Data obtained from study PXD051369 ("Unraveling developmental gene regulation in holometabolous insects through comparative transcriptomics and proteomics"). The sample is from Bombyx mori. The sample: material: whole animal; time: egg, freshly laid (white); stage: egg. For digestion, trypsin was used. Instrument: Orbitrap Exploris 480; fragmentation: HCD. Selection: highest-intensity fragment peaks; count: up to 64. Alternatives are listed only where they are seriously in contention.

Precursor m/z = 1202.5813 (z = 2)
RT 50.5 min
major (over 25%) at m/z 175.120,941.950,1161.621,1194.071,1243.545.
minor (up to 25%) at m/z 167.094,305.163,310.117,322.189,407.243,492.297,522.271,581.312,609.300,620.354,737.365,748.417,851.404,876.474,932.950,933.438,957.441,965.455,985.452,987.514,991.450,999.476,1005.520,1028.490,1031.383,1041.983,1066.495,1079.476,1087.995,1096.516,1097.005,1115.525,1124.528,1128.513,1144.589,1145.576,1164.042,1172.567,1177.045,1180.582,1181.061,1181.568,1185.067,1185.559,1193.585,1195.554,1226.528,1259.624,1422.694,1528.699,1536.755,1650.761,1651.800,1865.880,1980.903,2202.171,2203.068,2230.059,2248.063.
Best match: [Carbamyl]-IIHDSQNNYDREQQQGLFR (prob. 65%)
Neutral mass: 2403.148 Da
Annotated peaks: 175.12: y1, 305.16: y2-NH3, 322.19: y2, 407.24: b3, 492.30: y4, 522.27: b4, 581.31: y9²⁺, 609.30: b5, 620.35: y5, 737.37: b6, 748.42: y6, 851.40: b7, 876.47: y7, 932.95: y15-H2O²⁺, 933.44: y15-NH3²⁺, 941.95: y15²⁺, 965.46: b8, 985.45: b16²⁺, 987.51: y8-H2O, 999.48: y16²⁺, 1005.52: y8, 1041.98: b17²⁺, 1115.53: b18²⁺, 1124.53: y18²⁺, 1128.51: b9, 1144.59: y9-NH3, 1161.62: y9, 1193.59: precursor-H2O²⁺, 1194.07: precursor-NH3²⁺, 1226.53: b10-NH3, 1243.55: b10, 1259.62: y10-NH3, 1422.69: y11-NH3, 1528.70: b12, 1650.76: y13-NH3, 1865.88: y15-NH3, 1980.90: y16-NH3, 2230.06: b18, 2248.06: y18